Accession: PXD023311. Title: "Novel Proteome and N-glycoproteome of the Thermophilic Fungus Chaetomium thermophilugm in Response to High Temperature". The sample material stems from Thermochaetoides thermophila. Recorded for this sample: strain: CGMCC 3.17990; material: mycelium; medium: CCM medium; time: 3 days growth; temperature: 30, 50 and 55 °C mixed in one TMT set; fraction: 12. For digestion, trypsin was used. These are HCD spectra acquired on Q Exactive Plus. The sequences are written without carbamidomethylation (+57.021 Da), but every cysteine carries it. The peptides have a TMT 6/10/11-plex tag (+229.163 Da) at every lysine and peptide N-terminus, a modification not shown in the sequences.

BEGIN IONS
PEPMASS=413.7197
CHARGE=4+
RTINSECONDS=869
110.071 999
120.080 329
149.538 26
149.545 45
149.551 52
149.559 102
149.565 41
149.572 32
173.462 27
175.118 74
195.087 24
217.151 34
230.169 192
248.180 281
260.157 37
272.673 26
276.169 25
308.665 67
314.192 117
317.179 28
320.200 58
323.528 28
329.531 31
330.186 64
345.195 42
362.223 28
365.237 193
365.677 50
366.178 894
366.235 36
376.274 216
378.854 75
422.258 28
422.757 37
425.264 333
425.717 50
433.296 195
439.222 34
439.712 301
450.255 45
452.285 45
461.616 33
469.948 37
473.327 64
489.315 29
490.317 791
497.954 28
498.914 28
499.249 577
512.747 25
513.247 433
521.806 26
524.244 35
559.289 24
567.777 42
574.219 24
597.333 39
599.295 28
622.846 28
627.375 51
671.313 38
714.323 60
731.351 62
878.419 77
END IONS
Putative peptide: DRDDFFHGGK
Assignment confidence: 0.99
Modified residues: only the fixed ones | Theoretical neutral mass: 1650.8520 Da | Error: -1.4 ppm | Backbone bonds with an ion: 8 of 9 | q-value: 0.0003 | From protein: GST N-terminal domain-containing protein (CTHT_0051910, G0SDI5) | Taxon: Chaetomium thermophilum | Measured neutral mass: 1650.850 Da | Residues the ladder does not order: R2-D3
Fragment annotation:
- 110.071: imm H
- 120.080: imm F
- 195.087: int HG
- 217.151: y2(2+)
- 230.169: cleaved tag
- 308.665: b3(2+)
- 314.192: y4(2+)
- 345.195: b1
- 366.178: b4(2+)
- 376.274: y1
- 433.296: y2
- 439.712: b5(2+)
- 490.317: y3
- 513.247: b6(2+)
- 567.777: y8-NH3(2+)
- 599.295: b3-NH3
- 627.375: y4
- 714.323: b4-NH3
- 731.351: b4
- 878.419: b5